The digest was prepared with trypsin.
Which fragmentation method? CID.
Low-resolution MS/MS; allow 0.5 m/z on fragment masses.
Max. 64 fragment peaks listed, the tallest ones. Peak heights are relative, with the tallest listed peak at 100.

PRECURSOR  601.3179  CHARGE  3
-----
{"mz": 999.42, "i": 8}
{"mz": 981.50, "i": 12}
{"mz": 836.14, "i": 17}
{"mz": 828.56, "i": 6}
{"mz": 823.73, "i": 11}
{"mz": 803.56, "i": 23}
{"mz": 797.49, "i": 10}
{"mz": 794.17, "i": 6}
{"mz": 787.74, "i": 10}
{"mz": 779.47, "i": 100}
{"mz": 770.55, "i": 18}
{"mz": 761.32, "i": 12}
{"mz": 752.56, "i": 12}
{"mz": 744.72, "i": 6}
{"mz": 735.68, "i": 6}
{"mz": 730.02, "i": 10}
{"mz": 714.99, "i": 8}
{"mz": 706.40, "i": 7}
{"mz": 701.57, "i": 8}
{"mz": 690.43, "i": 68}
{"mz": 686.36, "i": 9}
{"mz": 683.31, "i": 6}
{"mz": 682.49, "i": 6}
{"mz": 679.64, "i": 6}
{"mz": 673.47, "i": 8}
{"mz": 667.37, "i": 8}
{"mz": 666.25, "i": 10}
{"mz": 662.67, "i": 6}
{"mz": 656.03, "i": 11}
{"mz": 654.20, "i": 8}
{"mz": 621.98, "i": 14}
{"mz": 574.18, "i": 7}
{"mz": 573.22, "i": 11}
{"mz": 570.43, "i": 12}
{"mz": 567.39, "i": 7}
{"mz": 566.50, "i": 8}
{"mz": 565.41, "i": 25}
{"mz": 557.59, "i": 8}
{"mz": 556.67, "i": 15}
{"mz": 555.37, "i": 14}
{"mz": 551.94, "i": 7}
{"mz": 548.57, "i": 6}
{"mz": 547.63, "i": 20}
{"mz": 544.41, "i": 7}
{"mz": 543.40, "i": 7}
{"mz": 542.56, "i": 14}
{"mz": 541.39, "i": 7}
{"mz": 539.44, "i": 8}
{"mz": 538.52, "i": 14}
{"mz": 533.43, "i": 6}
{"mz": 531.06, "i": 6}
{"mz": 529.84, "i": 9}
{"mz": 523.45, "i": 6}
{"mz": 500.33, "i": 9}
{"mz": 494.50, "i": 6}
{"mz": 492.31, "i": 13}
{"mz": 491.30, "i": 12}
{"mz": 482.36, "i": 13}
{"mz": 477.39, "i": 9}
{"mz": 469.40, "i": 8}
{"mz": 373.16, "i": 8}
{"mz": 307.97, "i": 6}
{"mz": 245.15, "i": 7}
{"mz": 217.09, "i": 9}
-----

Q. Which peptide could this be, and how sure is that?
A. MLWEHNSTIVVMLTK
ID confidence: 99%

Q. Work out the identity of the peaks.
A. 217.09 [a(2)], 245.15 [b(2)], 491.30 [b(8)-H2O 2+], 492.31 [y(4)], 500.33 [b(8) 2+], 556.67 [b(9) 2+], 621.98 [y(11) 2+], 656.03 [b(11) 2+], 673.47 [y(6)-NH3], 686.36 [y(12) 2+], 690.43 [y(6)], 770.55 [y(13)-H2O 2+], 779.47 [y(13) 2+], 803.56 [y(7)], 828.56 [b(14) 2+], 836.14 [y(14) 2+], 999.42 [b(8)]